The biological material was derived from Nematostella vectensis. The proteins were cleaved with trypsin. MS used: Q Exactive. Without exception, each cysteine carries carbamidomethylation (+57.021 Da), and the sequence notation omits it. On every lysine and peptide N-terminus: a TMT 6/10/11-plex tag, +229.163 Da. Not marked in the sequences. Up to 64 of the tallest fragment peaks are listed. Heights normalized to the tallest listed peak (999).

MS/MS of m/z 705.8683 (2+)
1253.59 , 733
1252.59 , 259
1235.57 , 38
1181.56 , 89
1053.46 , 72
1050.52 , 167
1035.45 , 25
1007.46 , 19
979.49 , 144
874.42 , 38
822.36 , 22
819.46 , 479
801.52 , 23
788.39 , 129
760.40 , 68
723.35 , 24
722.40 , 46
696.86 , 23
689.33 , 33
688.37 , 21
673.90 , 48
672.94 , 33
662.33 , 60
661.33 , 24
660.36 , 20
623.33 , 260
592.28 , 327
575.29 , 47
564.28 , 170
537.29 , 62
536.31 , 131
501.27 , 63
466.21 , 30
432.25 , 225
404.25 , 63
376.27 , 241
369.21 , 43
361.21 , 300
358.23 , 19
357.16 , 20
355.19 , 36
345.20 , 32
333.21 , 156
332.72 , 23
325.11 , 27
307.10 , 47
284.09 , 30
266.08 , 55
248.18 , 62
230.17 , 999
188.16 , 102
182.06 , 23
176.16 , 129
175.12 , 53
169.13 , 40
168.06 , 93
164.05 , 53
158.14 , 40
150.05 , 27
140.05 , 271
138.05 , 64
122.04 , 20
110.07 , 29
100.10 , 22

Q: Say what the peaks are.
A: 230.17 tag ion, 333.21 a1, 357.16 int CPV, 361.21 b1, 376.27 y1, 404.25 a2, 432.25 b2, 536.31 y2, 564.28 a3, 592.28 b3, 623.33 y3, 661.33 a4, 689.33 b4, 696.86 parent-H2O++, 722.40 y4, 760.40 a5, 788.39 b5, 819.46 y5, 979.49 y6, 1035.45 b7, 1050.52 y7

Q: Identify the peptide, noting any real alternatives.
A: MACPVSCK 99%

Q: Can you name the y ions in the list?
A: y1, y2, y3, y4, y5, y6 and y7.